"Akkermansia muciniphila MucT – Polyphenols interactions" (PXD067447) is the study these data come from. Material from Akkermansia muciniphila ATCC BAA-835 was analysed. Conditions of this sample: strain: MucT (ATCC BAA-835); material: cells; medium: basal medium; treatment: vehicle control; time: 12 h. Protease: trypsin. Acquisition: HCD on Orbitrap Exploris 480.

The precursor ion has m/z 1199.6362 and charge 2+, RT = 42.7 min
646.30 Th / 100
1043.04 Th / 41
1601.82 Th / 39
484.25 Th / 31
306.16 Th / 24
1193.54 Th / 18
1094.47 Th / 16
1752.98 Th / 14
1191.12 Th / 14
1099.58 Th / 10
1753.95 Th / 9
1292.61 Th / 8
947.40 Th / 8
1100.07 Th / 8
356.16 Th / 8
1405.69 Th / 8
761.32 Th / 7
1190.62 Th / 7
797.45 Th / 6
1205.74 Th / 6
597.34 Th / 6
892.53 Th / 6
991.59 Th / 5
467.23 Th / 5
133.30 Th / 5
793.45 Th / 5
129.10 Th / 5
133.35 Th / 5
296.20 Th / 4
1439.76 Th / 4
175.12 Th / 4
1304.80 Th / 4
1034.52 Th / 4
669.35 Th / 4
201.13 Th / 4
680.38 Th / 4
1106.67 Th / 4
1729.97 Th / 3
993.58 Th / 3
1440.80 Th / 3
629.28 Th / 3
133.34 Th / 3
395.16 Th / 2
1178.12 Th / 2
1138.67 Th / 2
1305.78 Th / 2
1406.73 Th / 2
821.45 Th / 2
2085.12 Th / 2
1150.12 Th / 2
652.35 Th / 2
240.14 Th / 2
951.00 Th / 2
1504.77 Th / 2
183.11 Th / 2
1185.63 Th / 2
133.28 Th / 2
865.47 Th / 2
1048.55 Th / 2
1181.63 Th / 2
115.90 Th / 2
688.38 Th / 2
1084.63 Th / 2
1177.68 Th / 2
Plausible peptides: {"VTLPSGNKPVLVVFWDPQDMR": "near certain, 99%"}
Modifications: none
Formula: C110H172N28O30S
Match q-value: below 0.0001
Protein match: Thioredoxin domain-containing protein (Amuc_1635, B2UM11)
Protein's organism: Akkermansia muciniphila
Peak labels: 175.12 y1 | 183.11 b2-H2O | 201.13 b2 | 296.20 b3-H2O | 306.16 y2 | 356.16 PSGN internal | 484.25 PSGNK internal | 629.28 y5-NH3 | 646.30 y5 | 669.35 b7 | 761.32 y6 | 797.45 b8 | 865.47 y14++ | 947.40 y7 | 951.00 y16++ | 993.58 b10 | 1034.52 y18-NH3++ | 1043.04 y18++ | 1094.47 y8 | 1099.58 y19++ | 1106.67 b11 | 1150.12 y20++ | 1190.62 parent-H2O++ | 1191.12 parent-NH3++ | 1193.54 y9 | 1205.74 b12 | 1292.61 y10 | 1304.80 b13 | 1405.69 y11 | 1504.77 y12 | 1601.82 y13 | 1752.98 b16